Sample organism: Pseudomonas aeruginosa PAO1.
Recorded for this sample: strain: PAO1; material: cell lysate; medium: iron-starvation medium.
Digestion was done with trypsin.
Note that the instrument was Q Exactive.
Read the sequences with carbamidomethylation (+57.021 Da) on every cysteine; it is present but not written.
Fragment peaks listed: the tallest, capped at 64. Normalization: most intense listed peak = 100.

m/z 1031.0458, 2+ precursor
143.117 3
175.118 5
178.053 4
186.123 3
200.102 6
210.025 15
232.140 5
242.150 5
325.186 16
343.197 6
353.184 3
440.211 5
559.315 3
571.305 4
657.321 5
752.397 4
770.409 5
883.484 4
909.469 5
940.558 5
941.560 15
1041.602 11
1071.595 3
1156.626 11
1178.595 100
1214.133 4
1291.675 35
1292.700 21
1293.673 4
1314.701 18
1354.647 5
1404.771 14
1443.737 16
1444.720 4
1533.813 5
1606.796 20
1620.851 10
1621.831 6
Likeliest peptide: AQLGASEILPTAGCAFISVR
Est. probability: 90%
Modifications: only the fixed ones | Elemental formula: C90H149N25O28S | Theoretical neutral mass: 2060.0725 Da | Precursor error: +2.2 ppm | Observed mass: 2060.077 Da
Assigned peaks: y(1) 175.118; b(2) 200.102; int. QL 242.150; b(4)-17 353.184; b(7) 657.321; b(8)-18 752.397; b(8) 770.409; b(9) 883.484; y(8) 909.469; y(11) 1178.595; y(12) 1291.675; y(13) 1404.771; y(14) 1533.813; y(15) 1620.851